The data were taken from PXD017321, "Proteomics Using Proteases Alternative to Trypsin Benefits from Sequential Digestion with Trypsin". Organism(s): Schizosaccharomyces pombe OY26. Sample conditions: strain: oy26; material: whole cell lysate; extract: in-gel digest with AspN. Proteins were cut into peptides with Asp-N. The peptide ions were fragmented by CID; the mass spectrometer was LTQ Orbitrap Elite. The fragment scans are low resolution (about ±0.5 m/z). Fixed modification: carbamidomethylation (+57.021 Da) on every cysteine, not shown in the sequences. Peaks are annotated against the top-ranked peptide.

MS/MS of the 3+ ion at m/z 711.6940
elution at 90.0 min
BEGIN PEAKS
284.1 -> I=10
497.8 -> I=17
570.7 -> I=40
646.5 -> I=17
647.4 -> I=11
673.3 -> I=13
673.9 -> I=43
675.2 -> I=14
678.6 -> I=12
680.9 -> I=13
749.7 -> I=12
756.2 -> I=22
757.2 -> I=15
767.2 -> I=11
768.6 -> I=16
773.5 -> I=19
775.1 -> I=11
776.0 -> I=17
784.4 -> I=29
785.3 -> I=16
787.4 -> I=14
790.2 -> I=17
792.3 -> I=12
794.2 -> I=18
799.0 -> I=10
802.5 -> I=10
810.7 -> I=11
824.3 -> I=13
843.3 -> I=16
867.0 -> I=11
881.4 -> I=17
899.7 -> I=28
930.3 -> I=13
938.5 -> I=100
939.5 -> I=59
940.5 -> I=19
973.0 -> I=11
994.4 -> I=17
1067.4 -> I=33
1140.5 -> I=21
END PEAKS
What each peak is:
678.6  y5
938.5  y7 +PY
675.2  y10++ +PWK
784.4  b7
881.4  b8 +P
1067.4  b9 +W
785.3  b7 isotope
939.5  y7 isotope
Sequence: DRTPENAPWKPYWFGIR
Conf.: 90%
Not ruled out: none
Calculated mass: 2132.0592 Da
Intensity explained: 35%
Backbone bonds with an ion: 5 of 16
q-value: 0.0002